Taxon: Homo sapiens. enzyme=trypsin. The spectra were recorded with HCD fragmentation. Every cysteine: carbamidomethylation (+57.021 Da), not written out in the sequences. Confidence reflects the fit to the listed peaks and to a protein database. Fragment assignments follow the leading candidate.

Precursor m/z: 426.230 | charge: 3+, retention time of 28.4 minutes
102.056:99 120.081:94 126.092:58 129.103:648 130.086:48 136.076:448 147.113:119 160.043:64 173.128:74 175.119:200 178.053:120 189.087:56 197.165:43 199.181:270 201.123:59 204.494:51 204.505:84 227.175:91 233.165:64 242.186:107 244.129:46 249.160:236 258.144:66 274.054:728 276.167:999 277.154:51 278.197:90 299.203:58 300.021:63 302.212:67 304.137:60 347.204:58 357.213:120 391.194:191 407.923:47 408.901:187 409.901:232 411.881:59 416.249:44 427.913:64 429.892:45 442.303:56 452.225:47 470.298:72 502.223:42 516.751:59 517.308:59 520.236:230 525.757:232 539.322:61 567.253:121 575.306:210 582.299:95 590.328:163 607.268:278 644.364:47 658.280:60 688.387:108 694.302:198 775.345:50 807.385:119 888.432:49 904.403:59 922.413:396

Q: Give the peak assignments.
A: 102.056 immonium E; 175.119 y1; 199.181 a2; 227.175 b2; 276.167 y2; 304.137 y5^2; 357.213 int(LKD); 391.194 y3; 442.303 a4; 470.298 b4; 502.223 y4-18; 516.751 y9-18^2; 520.236 y4; 525.757 y9^2; 582.299 y10^2; 607.268 y5; 694.302 y6; 807.385 y7; 904.403 y8-18; 922.413 y8

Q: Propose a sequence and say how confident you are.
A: ILKDLSSEDTR [confident, 99%]

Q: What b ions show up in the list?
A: b2 and b4.

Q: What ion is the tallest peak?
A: The peak at m/z 276.167 is the ion y2, which here means the last 2 residues (TR), charge 1+.